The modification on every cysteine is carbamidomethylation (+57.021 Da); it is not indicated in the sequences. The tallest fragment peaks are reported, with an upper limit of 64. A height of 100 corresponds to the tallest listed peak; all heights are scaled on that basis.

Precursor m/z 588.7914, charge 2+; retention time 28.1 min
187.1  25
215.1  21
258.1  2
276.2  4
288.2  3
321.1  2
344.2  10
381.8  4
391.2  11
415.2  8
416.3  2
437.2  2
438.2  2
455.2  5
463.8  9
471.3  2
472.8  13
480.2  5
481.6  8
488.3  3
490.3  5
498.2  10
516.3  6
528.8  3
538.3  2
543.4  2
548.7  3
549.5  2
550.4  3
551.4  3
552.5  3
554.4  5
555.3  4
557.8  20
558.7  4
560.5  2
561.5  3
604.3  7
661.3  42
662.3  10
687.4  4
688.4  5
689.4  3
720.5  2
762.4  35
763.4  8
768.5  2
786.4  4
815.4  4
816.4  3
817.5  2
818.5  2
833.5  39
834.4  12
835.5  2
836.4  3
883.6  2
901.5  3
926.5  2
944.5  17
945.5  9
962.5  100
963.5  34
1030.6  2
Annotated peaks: 276.2 = y2 | 391.2 = y3 | 490.3 = y4 | 604.3 = y5 | 661.3 = y6 | 762.4 = y7 | 381.8 = y7(2+) | 833.5 = y8 | 962.5 = y9 | 538.3 = y10(2+) | 215.1 = b2 | 344.2 = b3 | 415.2 = b4 | 516.3 = b5 | 687.4 = b7 | 786.4 = b8 | 901.5 = b9 | 1030.6 = b10 | 258.1 = y2-H2O | 815.4 = y8-H2O | 944.5 = y9-H2O | 472.8 = y9-H2O(2+) | 498.2 = b5-H2O | 768.5 = b8-H2O | 187.1 = a2 | 488.3 = a5 | 416.3 = b4 M+1 | 662.3 = y6 M+1 | 763.4 = y7 M+1 | 834.4 = y8 M+1 | 963.5 = y9 M+1
Sequences that fit:
* TIEATGNVDEK - confident, 99%
Formula: C48H81N13O21
Theoretical neutral mass: 1175.5670 Da
Mass error: +1.1 ppm
Explained intensity: 77%
Cleavages seen: 10 of 10
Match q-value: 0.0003
Protein's organism: Mesomycoplasma hyopneumoniae
Residues the ladder does not order: none

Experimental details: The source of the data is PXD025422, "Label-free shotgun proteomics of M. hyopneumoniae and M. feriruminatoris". Species in the dataset: Mesomycoplasma hyopneumoniae 232 and Mycoplasma feriruminatoris. Experimental condition: strain: 232; material: cells; medium: Hayflick medium without glucose with 0.5% sodium pyruvate; time: 48 h growth. Proteins were cut into peptides with trypsin. MS2 spectra: CID, acquired on LTQ Orbitrap Velos. Fragment m/z values are accurate only to about 0.5.